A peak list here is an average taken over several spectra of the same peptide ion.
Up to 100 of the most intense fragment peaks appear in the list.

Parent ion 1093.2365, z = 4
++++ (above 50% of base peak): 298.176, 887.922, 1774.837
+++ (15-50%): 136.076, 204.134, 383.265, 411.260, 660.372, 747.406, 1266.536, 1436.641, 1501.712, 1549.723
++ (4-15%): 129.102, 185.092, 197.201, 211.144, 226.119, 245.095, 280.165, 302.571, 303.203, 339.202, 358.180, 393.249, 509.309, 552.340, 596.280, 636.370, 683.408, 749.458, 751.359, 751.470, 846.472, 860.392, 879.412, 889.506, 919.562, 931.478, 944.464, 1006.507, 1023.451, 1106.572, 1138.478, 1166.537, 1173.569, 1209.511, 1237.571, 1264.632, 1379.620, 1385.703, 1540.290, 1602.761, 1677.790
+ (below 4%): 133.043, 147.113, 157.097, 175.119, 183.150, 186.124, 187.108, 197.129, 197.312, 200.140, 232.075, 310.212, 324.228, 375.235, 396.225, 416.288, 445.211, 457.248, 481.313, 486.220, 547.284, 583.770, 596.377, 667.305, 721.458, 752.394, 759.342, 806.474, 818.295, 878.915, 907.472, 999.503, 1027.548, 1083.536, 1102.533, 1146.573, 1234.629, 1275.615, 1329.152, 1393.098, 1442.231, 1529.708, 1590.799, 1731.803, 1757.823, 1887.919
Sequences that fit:
#1 VSIDTSSLQYENDDLMRPDFN(+0.98)NDDYAIAC(+57.02)C(+57.02)VSPM(+15.99)IVGK (unlikely)
#2 VSIDTSSLQYEN(+0.98)DDLMRPDFNNDDYAIAC(+57.02)C(+57.02)VSPM(+15.99)IVGK (unlikely)
#3 VSIDTSSLQYENDDLMRPDFNN(+0.98)DDYAIAC(+57.02)C(+57.02)VSPM(+15.99)IVGK (unlikely)
The doubt is over which residue is modified.
Assignments, assuming the first:
129.102	y1-18
133.043	immonium C(cam)
136.076	immonium Y
147.113	y1
186.124	y2-18
187.108	b2
204.134	y2
303.203	y3
416.288	y4
583.770	y10^2
596.377	y6-64
660.372	y6
683.408	y7-64
747.406	y7
846.472	y8
931.478	b9
1006.507	y9
1102.533	y10-64
1166.537	y10
1173.569	y11-64
1237.571	y11

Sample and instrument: The specimen is from Escherichia coli. Dissociation method: HCD.